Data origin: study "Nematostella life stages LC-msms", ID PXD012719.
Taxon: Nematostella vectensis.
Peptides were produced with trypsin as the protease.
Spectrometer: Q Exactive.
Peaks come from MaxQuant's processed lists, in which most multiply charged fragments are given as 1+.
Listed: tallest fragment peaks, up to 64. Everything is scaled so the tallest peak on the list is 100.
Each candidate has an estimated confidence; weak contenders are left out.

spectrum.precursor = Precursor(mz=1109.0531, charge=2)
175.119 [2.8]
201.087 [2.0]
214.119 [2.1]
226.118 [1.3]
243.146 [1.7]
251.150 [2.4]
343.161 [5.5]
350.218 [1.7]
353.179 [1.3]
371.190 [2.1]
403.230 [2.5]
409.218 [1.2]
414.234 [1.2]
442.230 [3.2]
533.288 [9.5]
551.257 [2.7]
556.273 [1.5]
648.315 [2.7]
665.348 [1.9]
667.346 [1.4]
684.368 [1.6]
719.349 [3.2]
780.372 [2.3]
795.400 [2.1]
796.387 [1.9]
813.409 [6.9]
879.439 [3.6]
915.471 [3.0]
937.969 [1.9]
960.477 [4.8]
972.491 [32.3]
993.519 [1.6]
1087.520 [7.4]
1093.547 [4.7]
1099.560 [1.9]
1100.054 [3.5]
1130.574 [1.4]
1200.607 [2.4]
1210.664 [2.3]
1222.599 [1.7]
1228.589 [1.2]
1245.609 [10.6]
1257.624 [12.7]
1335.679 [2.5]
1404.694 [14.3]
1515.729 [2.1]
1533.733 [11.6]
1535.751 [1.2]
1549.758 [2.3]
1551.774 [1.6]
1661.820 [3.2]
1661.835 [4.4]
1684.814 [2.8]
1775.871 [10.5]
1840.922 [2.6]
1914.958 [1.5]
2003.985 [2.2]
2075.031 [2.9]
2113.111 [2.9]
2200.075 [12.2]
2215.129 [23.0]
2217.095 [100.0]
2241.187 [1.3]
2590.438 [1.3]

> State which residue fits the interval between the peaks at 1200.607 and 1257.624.
The residue mass of glycine (G) is 57.021, which matches the gap of 57.017.

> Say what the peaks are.
175.12: y1, 533.29: y4, 648.32: y5, 719.35: y6, 915.47: y8, 972.49: y9, 1087.52: y10, 1200.61: y11, 1257.62: y12, 1404.69: y13, 1533.73: y14, 1661.84: y15, 1775.87: y16, 937.97: y17 2+, 2003.99: y18, 2075.03: y19, 214.12: b3, 343.16: b4, 442.23: b5, 556.27: b6, 684.37: b7, 813.41: b8, 960.48: b9, 1130.57: b11, 1245.61: b12, 1684.81: b17, 1515.73: y14-H2O, 879.44: y16-H2O 2+, 667.35: b7-NH3, 795.40: b8-H2O, 796.39: b8-NH3, 1228.59: b12-NH3, 1551.77: b16-H2O, 414.23: a5, 1100.05: precursor-H2O 2+, 2217.10: precursor, 201.09: int AE, 243.15: int NK, 371.19: int AAEV

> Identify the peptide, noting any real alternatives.
AAAEVNKEFGLDGPVADNIMR
P(correct): 99%

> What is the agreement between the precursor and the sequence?
+0.9 ppm, based on a calculated m/z of 1109.0521.

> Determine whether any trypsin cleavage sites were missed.
The chain stayed uncut after K7, which makes 1.

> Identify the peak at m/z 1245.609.
Peak at m/z 1245.609, assigned b12: the first 12 residues (AAAEVNKEFGLD), charge 1+.